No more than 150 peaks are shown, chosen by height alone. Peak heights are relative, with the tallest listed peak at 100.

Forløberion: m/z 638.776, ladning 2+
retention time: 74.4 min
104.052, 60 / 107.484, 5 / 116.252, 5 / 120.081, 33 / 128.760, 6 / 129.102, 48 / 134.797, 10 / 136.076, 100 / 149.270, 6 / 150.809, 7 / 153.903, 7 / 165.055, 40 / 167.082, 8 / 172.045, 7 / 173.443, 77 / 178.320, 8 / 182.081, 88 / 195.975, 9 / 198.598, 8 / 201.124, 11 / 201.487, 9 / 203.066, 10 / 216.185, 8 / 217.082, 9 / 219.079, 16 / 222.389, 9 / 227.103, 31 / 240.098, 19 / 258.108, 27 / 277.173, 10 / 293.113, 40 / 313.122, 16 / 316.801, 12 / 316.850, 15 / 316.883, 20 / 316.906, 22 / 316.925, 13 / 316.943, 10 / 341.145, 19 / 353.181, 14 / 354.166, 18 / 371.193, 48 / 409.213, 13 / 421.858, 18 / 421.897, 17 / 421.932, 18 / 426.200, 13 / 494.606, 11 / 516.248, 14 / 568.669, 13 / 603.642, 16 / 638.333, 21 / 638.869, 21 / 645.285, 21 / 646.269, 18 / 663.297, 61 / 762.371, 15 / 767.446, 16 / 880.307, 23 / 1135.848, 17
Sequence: QEIYEVSDMY
Confidence in the match: confident
Mods: none | Formula: C56H81N11O21S | Theoretical neutral mass: 1275.5329 Da | Intensity explained: 44% | Cleavages seen: 6 of 9 | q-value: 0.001 | Protein match: Kelch repeat and BTB domain-containing protein 4 (KBTBD4, Q9NVX7) | Organism: Homo sapiens
Peak annotations: y1 at 182.08 | y2 at 313.12 | b2 at 258.11 | b3 at 371.19 | b5 at 663.30 | b6 at 762.37 | b2-H2O at 240.10 | b3-H2O at 353.18 | b3-NH3 at 354.17 | b4-H2O at 516.25 | b5-H2O at 645.29 | b5-NH3 at 646.27 | int(SD) at 203.07 | int(YE) at 293.11 | imm(M) at 104.05 | imm(Y) at 136.08

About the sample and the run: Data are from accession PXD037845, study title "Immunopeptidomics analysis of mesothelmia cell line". The sample analysed here came from Homo sapiens. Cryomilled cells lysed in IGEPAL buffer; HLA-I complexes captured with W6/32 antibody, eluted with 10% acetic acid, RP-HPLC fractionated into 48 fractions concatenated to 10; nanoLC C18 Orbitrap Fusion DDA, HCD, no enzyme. A protease was not used on the sample before the peptides were measured. Note that the instrument was Orbitrap Fusion.